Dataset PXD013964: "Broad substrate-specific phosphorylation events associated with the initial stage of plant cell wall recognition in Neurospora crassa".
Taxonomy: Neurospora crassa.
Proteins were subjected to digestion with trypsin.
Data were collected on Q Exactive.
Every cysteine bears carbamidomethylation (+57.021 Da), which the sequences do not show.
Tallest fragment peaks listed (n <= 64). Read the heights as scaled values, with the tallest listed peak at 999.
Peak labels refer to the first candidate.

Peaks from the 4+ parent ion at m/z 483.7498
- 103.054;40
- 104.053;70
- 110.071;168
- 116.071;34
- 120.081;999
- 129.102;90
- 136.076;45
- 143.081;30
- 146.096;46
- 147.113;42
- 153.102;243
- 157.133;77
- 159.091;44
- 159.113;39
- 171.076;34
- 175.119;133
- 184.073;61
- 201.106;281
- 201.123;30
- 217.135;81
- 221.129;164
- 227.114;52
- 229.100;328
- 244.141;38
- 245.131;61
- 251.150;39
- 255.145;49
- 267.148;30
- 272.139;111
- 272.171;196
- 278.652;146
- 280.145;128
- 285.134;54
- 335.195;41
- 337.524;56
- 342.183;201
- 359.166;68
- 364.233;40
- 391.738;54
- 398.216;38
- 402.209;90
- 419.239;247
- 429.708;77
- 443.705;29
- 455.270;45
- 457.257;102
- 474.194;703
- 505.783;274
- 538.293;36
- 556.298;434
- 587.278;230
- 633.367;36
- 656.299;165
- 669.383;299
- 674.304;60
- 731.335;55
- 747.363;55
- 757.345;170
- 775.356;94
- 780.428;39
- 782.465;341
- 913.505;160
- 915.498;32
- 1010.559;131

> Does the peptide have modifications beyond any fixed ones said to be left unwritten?
No, there is none to report.

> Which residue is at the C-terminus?
It is arginine (R).

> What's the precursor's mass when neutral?
The m/z less the proton mass (1.00728), all multiplied by 4, is 1930.970 Da.

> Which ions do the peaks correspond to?
imm(F): 120.081
b4: 474.194
y4: 556.298
y6: 782.465
internal-PM: 229.100
y5: 669.383
internal-PM-CO: 201.106
y8++: 505.783
y3: 419.239
b5: 587.278
internal-PML: 342.183
y2: 272.171
b7-H2O: 757.345
imm(H): 110.071
b6-H2O: 656.299
y7: 913.505
y4++: 278.652
y1: 175.119
y8: 1010.559
y7++: 457.257
b7: 775.356
y3-NH3: 402.209
internal-ML-CO: 217.135
imm(M): 104.053
b3: 359.166
internal-ML: 245.131
b6: 674.304
y8+++: 337.524
a7: 747.363
y6++: 391.738
b5-H2O++: 285.134
b2-NH3: 227.114
y2-NH3: 255.145
internal-PMLL: 455.270
y5++: 335.195
internal-LLH: 364.233
internal-LH: 251.150
b2: 244.141
internal-LHF: 398.216
internal-LS: 201.123

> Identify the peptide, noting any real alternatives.
1. SRDDLSTFPMLLHFPR (0.99)

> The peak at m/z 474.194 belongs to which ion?
That peak, m/z 474.194, is b4: the first 4 residues (SRDD), charge 1+.